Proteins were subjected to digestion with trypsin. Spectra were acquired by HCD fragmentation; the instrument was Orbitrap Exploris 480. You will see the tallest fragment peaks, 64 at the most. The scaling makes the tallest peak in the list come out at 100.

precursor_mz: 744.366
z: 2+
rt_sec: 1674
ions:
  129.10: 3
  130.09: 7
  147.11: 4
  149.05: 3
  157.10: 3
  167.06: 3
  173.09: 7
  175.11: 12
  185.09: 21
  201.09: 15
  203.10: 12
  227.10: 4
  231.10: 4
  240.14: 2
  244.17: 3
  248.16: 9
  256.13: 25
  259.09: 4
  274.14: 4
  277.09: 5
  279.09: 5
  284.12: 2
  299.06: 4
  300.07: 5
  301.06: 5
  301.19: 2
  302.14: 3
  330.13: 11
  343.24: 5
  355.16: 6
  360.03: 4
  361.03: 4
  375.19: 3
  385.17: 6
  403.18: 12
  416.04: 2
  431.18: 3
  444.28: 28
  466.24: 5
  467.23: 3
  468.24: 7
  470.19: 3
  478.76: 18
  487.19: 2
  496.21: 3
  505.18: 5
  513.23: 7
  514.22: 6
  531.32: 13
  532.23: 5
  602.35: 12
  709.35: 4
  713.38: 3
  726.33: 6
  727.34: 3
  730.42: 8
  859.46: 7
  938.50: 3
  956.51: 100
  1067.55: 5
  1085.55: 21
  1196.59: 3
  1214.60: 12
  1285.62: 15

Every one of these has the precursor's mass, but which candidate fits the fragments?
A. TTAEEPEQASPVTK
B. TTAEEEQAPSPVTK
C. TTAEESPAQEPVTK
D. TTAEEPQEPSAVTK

Answer: A
How many b and y ions does each candidate match? 16 for A, 13 for B, 12 for C and 13 for D.

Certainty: 99%
Peaks accounted for: 129.10 = y1-H2O; 130.09 = y1-NH3; 147.11 = y1; 173.09 = internal TA; 175.11 = a2; 185.09 = b2-H2O; 201.09 = internal AE; 203.10 = b2; 227.10 = internal EP; 231.10 = internal EE-CO; 248.16 = y2; 256.13 = b3-H2O; 259.09 = internal EE; 274.14 = b3; 284.12 = internal TAE-H2O; 302.14 = internal TAE; 330.13 = internal AEE; 355.16 = internal PEQ; 375.19 = a4; 385.17 = b4-H2O; 403.18 = b4; 444.28 = y4; 478.76 = y9^2+; 513.23 = internal PEQAS; 514.22 = b5-H2O; 531.32 = y5; 532.23 = b5; 602.35 = y6; 713.38 = y7-NH3; 730.42 = y7; 859.46 = y8; 938.50 = y9-H2O; 956.51 = y9; 1067.55 = y10-H2O; 1085.55 = y10; 1196.59 = y11-H2O; 1214.60 = y11; 1285.62 = y12